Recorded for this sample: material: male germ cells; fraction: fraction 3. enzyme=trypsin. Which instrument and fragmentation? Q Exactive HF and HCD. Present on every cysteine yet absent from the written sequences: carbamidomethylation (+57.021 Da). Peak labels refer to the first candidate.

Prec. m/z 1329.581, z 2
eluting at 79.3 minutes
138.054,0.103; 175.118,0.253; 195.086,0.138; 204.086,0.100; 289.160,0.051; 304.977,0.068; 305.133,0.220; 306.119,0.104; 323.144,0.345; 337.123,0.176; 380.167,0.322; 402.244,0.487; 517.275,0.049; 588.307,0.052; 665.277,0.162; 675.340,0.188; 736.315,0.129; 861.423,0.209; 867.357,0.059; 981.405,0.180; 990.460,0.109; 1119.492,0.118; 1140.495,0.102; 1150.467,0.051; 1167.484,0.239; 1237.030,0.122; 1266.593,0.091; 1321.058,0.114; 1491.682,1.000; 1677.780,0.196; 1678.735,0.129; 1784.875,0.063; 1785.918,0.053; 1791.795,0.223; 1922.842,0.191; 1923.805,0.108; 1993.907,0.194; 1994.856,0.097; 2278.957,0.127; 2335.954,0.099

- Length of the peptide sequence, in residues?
  23 residues long.

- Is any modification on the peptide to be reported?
  No.

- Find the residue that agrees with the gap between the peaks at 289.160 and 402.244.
  The gap comes to 113.084. The residue that fits is leucine or isoleucine (L/I), residue mass 113.084.

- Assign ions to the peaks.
  175.12 is y_1+ +R, 289.16 is y_2+ +N, 402.24 is y_3+ +L, 517.28 is y_4+ +D, 588.31 is y_5+ +A, 675.34 is y_6+ +S, 861.42 is y_7+ +W, 990.46 is y_8+ +E, 1119.49 is y_9+ +E, 1266.59 is y_10+ +F, 1491.68 is y_12+ +PQ, 1677.78 is y_13+ +W, 1791.80 is y_14+ +N, 1922.84 is y_15+ +M, 1993.91 is y_16+ +A, 2278.96 is y_19+ +PGM, 1237.03 is y_21++ +HG, 323.14 is b_3+ +ANH, 380.17 is b_4+ +G, 665.28 is b_7+ +PGM, 736.32 is b_8+ +A, 867.36 is b_9+ +M, 981.41 is b_10+ +N, 1167.48 is b_11+ +W, 305.13 is b_3-H2O+, 306.12 is b_3-NH3+, 1150.47 is b_11-NH3+, 1321.06 is precursor-NH3++, 195.09 is int HG

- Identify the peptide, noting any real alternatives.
  ANHGPGMAMNWPQFEEWSADLNR (confidence 0.99)

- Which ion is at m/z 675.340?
  The signal at m/z 675.340 corresponds to y_6+, namely the last 6 residues (SADLNR), charge 1+.

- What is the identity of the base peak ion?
  The ion y_12+ accounts for m/z 1491.682: the last 12 residues (PQFEEWSADLNR), charge 1+.